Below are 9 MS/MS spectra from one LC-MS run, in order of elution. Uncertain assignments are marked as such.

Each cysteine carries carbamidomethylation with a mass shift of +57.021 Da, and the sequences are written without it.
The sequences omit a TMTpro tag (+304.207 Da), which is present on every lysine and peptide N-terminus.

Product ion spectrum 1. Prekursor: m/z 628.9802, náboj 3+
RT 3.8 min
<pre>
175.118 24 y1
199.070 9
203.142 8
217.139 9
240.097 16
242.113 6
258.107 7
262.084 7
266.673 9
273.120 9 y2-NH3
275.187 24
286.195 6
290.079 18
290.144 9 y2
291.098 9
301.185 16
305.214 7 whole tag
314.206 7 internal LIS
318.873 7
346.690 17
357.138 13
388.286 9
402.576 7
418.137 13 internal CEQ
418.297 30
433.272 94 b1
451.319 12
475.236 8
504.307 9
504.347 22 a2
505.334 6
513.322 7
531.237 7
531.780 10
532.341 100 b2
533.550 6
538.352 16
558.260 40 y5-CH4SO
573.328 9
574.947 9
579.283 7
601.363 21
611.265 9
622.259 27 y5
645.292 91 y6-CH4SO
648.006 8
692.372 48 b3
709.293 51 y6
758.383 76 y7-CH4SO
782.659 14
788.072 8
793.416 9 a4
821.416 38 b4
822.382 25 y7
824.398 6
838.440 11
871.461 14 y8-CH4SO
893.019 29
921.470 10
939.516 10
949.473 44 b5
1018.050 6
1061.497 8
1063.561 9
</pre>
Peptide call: QVCEQLISGQM[Oxidation]N[Deamidated]R picked at isotope +1 (confidence 0.90)

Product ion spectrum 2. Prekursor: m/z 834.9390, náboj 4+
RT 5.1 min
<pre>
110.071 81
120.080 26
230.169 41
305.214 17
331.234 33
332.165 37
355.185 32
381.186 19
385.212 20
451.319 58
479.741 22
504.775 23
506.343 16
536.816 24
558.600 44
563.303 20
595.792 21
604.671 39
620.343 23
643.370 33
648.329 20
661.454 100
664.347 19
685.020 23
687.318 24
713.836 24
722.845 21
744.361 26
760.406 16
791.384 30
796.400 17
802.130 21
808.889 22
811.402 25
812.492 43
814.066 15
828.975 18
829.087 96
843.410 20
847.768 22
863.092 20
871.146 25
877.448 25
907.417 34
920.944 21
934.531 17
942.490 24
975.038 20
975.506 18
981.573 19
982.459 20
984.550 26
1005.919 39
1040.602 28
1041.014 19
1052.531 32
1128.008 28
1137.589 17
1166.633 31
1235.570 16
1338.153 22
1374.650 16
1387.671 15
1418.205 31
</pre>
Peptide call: unknown

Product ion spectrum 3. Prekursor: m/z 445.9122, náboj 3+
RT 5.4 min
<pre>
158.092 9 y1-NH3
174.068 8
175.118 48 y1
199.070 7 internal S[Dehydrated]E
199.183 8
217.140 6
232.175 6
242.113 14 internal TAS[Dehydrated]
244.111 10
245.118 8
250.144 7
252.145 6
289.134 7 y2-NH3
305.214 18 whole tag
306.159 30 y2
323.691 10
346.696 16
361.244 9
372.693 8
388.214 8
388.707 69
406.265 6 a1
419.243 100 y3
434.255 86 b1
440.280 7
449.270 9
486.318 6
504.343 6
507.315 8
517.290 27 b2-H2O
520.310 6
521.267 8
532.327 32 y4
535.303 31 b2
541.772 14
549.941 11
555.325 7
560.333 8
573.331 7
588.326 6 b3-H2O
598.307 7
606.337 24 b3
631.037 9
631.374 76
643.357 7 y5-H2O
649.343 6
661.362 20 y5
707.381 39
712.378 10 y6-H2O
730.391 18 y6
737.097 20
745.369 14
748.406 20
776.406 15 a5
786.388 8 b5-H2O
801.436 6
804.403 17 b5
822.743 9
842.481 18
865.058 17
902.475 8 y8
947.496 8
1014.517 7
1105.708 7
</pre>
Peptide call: ETAS[Dehydrated]ELLMR (confidence 0.85) or ETASE[Dehydrated]LLMR (confidence 0.05)
Positional isomers that this scan does not fully resolve.

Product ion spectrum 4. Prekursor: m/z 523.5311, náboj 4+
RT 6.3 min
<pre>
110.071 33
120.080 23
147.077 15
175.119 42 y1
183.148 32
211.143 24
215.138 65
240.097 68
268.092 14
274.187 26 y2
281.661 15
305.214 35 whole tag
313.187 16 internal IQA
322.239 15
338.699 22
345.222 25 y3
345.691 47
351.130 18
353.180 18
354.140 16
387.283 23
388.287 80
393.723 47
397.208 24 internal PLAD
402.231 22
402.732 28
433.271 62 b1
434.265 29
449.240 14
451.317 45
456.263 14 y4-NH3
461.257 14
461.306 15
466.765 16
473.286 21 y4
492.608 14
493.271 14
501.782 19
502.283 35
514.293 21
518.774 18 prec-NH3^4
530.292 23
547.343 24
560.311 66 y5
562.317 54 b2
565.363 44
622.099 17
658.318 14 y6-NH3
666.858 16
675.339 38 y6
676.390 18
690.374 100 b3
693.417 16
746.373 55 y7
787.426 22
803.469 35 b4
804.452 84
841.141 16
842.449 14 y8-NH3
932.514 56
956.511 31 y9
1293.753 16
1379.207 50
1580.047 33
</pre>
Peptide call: QEQIQAMPLADSQAVR picked at isotope +2 (confidence 0.99)

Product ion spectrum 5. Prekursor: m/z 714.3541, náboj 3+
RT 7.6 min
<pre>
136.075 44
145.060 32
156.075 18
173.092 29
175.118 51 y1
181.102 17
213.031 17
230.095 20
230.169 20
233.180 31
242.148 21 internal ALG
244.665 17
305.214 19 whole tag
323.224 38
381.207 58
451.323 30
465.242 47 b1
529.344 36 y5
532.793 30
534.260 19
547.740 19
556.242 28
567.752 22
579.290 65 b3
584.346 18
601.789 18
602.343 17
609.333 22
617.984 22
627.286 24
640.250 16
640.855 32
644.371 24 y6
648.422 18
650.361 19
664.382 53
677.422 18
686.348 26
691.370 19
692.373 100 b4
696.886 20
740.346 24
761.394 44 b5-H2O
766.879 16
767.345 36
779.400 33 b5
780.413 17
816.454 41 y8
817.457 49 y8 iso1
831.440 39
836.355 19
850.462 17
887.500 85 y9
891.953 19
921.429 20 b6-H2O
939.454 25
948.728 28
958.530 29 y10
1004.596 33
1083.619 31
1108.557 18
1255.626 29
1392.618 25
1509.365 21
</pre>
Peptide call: CGGLSCN[Deamidated]GAAATADLALGR picked at isotope +1 (confidence 0.90)

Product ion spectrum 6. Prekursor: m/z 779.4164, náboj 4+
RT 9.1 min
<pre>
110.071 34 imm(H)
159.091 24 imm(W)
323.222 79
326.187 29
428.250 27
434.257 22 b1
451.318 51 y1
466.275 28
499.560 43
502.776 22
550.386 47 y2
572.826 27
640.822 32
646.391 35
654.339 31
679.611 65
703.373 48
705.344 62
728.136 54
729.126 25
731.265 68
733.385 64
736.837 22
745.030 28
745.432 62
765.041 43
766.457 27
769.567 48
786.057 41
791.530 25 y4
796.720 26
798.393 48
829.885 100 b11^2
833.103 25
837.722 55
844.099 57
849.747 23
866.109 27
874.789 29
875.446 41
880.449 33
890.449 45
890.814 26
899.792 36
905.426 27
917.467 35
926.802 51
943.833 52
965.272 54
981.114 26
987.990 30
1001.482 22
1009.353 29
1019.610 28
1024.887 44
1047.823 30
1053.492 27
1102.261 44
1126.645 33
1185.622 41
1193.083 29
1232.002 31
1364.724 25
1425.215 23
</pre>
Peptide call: EAALWEMEEHQLQERHQLVK picked at isotope +2 (confidence 0.75)

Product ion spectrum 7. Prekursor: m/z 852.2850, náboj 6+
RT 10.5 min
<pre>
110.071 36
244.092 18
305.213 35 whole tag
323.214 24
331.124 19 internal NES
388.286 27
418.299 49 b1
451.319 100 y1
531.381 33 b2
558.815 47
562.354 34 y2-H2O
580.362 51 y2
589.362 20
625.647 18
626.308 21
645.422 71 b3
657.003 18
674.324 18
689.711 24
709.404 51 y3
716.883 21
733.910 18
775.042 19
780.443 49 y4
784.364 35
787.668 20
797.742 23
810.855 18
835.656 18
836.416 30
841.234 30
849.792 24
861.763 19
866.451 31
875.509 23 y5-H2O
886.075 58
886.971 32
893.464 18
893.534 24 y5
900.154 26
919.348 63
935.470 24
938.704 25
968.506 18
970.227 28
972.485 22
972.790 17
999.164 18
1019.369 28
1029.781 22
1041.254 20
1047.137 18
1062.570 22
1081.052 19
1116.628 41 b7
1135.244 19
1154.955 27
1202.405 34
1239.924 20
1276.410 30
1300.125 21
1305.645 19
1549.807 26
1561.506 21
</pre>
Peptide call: IINLDNESQTTSSSNNEKPGEQEKEEDIAVLAEEK picked at isotope +3 (confidence 0.85)

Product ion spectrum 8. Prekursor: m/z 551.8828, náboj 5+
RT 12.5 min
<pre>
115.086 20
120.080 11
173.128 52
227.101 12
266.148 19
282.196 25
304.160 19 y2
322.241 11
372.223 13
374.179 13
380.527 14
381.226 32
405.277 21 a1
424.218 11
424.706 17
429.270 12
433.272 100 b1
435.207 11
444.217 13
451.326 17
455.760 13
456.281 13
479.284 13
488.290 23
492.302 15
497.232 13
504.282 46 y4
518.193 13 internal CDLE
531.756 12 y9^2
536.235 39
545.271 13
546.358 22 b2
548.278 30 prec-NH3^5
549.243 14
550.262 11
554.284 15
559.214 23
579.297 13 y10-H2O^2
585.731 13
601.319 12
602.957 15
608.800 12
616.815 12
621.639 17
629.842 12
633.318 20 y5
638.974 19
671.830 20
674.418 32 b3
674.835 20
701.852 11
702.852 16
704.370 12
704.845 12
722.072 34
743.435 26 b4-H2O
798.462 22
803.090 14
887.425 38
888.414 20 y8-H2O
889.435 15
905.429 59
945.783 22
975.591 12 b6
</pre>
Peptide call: QLQSLTCDLESLRGTN[Deamidated]ESLER picked at isotope +1 (confidence 0.75) or QLQSLTCDLESLRGTNESLER picked at isotope +2 (confidence 0.10)
The extra dalton could be deamidation or an isotope peak.

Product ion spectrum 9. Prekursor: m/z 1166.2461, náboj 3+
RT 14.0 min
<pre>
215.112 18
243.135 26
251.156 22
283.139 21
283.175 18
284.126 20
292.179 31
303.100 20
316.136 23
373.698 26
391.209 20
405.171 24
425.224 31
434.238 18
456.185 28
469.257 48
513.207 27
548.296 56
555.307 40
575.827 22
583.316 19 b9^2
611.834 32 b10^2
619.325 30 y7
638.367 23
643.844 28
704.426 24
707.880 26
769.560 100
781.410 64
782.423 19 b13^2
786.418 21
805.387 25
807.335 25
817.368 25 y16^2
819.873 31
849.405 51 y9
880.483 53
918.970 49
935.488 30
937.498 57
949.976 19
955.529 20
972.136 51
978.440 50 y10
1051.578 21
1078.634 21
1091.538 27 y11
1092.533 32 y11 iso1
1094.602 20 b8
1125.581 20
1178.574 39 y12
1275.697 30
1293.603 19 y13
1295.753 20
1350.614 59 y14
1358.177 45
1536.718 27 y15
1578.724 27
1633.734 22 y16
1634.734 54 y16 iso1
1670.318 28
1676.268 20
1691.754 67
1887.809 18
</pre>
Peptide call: GFQ[Deamidated]SGVGRAGVLEELGPWGDSLEETGAATGSR picked at isotope +1 (confidence 0.80) or GFQSGVGRAGVLEELGPWGDSLEETGAATGSR picked at isotope +2 (confidence 0.05)
The extra dalton could be deamidation or an isotope peak.

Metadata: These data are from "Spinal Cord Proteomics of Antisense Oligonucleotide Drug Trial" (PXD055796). Organism(s): Homo sapiens. Sample conditions: run type: fraction series; material: spinal cord tissue; extract: high-pH reversed-phase peptide fraction; fraction: 62. Protein digestion was performed with trypsin. Instrument: Orbitrap Astral; fragmentation: HCD.